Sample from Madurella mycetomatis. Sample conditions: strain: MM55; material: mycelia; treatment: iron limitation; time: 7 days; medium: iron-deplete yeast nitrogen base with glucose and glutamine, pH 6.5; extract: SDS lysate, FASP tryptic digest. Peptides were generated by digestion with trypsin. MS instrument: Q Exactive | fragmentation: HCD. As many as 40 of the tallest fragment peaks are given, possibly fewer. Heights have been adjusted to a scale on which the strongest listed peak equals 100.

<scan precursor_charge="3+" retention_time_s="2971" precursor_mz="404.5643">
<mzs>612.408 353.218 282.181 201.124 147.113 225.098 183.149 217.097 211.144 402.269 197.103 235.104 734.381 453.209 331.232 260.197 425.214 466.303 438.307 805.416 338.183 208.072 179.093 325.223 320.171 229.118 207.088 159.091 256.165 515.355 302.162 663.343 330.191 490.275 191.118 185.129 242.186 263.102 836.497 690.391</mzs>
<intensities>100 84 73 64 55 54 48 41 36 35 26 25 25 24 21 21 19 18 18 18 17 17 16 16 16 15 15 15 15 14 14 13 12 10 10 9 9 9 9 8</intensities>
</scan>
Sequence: FDLSHPIAALK
Probability correct: 0.99
Runners-up: none
PTMs: none
Formula: C57H90N14O15
Measured neutral mass: 1210.671 Da
Order not shown by the fragments: F1-D2, S4-H5
Peak annotations: y1 at 147.113, y2 at 260.197, y3 at 331.232, y4 at 402.269, y5 at 515.355, y6 at 612.408, y8 at 836.497, b2 at 263.102, y2-H2O at 242.186, a2 at 235.104, internal-IAA at 256.165, internal-PIA at 282.181, internal-LSH-H2O at 320.171, internal-LSH at 338.183, internal-PIAA at 353.218, internal-DLSH at 453.209, internal-PIAAL at 466.303